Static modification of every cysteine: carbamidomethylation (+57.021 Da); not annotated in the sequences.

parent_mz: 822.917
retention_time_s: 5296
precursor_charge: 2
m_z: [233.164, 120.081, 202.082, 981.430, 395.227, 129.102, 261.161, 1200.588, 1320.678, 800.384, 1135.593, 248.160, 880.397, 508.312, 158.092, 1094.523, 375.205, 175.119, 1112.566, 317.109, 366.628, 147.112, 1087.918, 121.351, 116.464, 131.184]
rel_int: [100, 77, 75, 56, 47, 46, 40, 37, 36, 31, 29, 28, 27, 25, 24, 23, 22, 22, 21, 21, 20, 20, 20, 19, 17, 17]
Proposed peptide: FINASSM(ox)QEIIFTK
Confidence: 0.99
Theoretical neutral mass: 1643.8229 Da
Bonds covered: 7 of 13
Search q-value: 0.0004
Residues whose order the peaks leave open: F1-I2, A4-S5, S6-I10
Peak identities:
* 120.081 = immonium F
* 129.102 = y_1-H2O
* 147.112 = y_1
* 233.164 = a_2
* 248.160 = y_2
* 261.161 = b_2
* 375.205 = b_3
* 395.227 = y_3
* 508.312 = y_4
* 1112.566 = y_9
* 1135.593 = y_10-CH4SO
* 1320.678 = y_12-CH4SO

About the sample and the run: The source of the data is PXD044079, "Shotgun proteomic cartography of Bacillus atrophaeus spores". The biological material was derived from Bacillus atrophaeus ATCC 9372. Spore proteins briefly migrated on SDS-PAGE, excised as a single band, trypsin digested, and analysed by LC-MS/MS on a Q Exactive HF. Experimental condition: strain: ATCC 9372; material: spores; extract: SDS-PAGE single band, trypsin digest. Proteolysis: trypsin. Analysis was carried out on Q Exactive HF.